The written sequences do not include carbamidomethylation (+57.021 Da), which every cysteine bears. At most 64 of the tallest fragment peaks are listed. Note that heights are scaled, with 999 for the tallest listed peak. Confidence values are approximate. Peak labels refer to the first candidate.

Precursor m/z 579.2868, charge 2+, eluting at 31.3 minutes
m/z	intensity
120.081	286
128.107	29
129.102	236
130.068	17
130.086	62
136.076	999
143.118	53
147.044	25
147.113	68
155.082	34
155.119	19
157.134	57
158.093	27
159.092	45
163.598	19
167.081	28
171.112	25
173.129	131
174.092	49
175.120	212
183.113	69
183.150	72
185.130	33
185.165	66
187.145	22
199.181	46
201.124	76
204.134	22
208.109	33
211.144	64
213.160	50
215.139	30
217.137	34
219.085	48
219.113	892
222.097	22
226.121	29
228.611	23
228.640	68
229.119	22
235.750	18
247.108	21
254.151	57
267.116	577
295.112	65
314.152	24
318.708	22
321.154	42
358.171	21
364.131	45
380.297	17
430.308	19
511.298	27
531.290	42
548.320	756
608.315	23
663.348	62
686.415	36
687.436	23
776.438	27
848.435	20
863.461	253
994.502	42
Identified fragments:
m/z 175.12: y1
m/z 548.32: y4
m/z 663.35: y5
m/z 776.44: y6
m/z 863.46: y7
m/z 994.50: y8
m/z 295.11: b2
m/z 158.09: y1-NH3
m/z 321.15: y2-NH3
m/z 531.29: y4-NH3
m/z 364.13: b3-H2O
m/z 267.12: a2
m/z 173.13: internal-SL-CO
m/z 183.11: internal-SL-H2O
m/z 183.15: internal-PI-CO
m/z 201.12: internal-SL
m/z 211.14: internal-PI
m/z 229.12: internal-LD
m/z 136.08: Y immonium
Peptide call: YMSLDPIYR, high, 99%
PTMs: none
Mass error: +0.3 ppm
Intensity explained: 56%
Bond coverage: 6 of 8
Observed mass: 1156.559 Da
Order not fixed by the main ion series: P6-Y8

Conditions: Proteins were cut into peptides with trypsin. For these measurements the instrument was Q Exactive HF and fragmentation was done by HCD.